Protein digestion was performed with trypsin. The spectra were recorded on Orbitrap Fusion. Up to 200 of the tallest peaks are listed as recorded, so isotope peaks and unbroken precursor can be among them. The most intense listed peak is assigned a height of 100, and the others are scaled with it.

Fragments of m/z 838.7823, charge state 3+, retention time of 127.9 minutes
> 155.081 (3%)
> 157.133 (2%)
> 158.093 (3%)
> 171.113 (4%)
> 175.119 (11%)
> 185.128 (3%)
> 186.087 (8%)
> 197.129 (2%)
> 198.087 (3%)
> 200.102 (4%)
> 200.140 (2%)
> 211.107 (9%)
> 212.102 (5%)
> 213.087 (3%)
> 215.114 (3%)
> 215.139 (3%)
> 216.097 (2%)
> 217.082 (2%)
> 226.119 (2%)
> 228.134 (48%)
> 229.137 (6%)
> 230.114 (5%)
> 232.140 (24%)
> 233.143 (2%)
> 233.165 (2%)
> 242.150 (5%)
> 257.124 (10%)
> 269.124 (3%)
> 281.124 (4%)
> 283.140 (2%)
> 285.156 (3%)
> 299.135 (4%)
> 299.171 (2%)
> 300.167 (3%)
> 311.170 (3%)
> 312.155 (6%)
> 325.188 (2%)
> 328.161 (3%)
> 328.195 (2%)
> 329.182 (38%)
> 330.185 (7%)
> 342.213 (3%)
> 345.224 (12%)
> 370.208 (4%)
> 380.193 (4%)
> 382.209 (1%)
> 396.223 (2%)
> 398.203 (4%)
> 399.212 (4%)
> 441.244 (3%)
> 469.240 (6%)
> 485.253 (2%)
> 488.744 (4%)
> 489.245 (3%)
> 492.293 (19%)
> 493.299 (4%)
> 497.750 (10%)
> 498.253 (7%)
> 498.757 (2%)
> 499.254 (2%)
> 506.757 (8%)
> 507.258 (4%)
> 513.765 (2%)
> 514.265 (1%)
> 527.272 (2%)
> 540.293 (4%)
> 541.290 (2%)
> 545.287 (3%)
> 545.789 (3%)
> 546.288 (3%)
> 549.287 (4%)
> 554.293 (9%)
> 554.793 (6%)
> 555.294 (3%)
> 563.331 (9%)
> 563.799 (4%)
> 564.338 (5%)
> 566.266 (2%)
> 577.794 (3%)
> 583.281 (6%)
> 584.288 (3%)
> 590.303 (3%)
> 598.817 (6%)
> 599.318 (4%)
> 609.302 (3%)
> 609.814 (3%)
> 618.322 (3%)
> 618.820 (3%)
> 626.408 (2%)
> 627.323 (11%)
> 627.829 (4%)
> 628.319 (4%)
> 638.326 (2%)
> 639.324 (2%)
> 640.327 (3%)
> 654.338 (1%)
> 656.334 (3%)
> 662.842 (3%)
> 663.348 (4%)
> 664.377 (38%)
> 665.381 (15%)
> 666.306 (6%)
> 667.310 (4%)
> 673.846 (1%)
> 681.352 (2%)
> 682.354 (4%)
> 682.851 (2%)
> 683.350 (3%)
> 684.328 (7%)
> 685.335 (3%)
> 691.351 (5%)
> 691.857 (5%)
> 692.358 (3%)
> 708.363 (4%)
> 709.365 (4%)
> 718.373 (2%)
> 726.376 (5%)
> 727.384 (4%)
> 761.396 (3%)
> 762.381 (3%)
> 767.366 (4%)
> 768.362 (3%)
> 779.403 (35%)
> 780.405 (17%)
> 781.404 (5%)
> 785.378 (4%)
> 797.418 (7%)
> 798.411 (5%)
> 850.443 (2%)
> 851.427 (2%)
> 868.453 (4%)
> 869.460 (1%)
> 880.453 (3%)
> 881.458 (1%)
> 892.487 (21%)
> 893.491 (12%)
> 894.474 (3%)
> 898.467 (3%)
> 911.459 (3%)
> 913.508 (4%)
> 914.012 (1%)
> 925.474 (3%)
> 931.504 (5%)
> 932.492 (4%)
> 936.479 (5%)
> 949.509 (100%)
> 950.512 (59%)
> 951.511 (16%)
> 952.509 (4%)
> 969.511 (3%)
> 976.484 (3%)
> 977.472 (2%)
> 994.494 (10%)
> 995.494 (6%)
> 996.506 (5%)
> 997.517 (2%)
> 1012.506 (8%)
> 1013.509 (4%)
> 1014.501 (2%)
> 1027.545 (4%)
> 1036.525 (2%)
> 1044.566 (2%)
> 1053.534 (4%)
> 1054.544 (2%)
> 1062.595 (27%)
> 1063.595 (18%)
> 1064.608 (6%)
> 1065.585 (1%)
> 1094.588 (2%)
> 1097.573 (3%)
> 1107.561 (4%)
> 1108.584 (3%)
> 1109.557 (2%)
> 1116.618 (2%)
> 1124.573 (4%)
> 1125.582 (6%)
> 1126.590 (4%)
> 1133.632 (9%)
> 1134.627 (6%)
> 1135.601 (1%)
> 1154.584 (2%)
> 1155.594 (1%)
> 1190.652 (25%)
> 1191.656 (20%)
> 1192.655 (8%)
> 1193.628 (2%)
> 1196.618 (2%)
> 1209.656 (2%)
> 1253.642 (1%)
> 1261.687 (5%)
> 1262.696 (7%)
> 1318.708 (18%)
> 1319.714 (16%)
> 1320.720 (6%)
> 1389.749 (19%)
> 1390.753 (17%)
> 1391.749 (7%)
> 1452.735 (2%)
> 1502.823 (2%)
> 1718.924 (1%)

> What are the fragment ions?
949.509 [y_9+] | 950.512 [y_9+ isotope] | 228.134 [b_2+] | 329.182 [b_3+] | 664.377 [y_6+] | 779.403 [y_7+] | 1062.595 [y_10+] | 1190.652 [y_12+] | 232.140 [y_2+] | 892.487 [y_8+] | 1191.656 [y_12+ isotope] | 492.293 [y_4+] | 1389.749 [y_15+] | 1063.595 [y_10+ isotope] | 1318.708 [y_14+] | 1390.753 [y_15+ isotope] | 780.405 [y_7+ isotope] | 1319.714 [y_14+ isotope] | 951.511 [y_9+ 2nd isotope] | 665.381 [y_6+ isotope] | 893.491 [y_8+ isotope] | 345.224 [y_3+] | 175.119 [y_1+] | 257.124 [internal AGAG] | 994.494 [b_11-H2O+] | 1133.632 [y_11+] | 563.331 [y_5+] | 211.107 [b_2-NH3+] | 1192.655 [y_12+ 2nd isotope] | 1012.506 [b_11+] | 186.087 [internal AN] | 1391.749 [y_15+ 2nd isotope] | 330.185 [b_3+ isotope] | 797.418 [b_9+] | 1262.696 [y_13+ isotope] | 1134.627 [y_11+ isotope] | 1125.582 [b_12+] | 312.155 [b_3-NH3+] | 995.494 [b_11-H2O+ isotope] | 1064.608 [y_10+ 2nd isotope] | 229.137 [b_2+ isotope] | 1320.720 [y_14+ 2nd isotope] | 469.240 [internal PGGSVA] | 230.114 [internal QT] | 726.376 [b_8+] | 1261.687 [y_13+] | 242.150 [internal IAG] | 212.102 [internal PGG] | 931.504 [y_9-H2O+] | 781.404 [y_7+ 2nd isotope] | 564.338 [y_5+ isotope] | 1013.509 [b_11+ isotope] | 1126.590 [b_12+ isotope] | 171.113 [internal VA] | 493.299 [y_4+ isotope] | 200.102 [internal AGA] | 708.363 [b_8-H2O+] | 952.509 [y_9+ 3rd isotope] | 727.384 [b_8+ isotope] | 398.203 [internal PGGSV] | 299.135 [internal PGGS] | 609.302 [b_7-H2O+] | 155.081 [internal PG] | 311.170 [b_3-H2O+] | 762.381 [y_7-NH3+] | 911.459 [b_10+] | 158.093 [y_1-NH3+] | 761.396 [y_7-H2O+] | 215.114 [y_2-NH3+] | 215.139 [internal TI] | 185.128 [internal IA] | 285.156 [internal VAN] | 198.087 [internal NT-H2O] | 1502.823 [y_16+] | 299.171 [internal GALG] | 1452.735 [b_17+] | 197.129 [internal TI-H2O] | 217.082 [internal DT] | 216.097 [internal NT] | 1196.618 [b_13+] | 157.133 [internal IA-CO] | 233.143 [y_2+ isotope] | 200.140 [a_2+] | 328.195 [y_3-NH3+] | 1135.601 [y_25-NH3++] | 1253.642 [b_14+]

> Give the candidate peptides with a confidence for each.
VQTPGGSVANTIAGAGALGLDTAFIGR 0.99

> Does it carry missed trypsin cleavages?
Count: 0.

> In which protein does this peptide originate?
Kinase, pfkB family (SPO3582, Q5LMI1, Ruegeria pomeroyi), residues 54 to 80.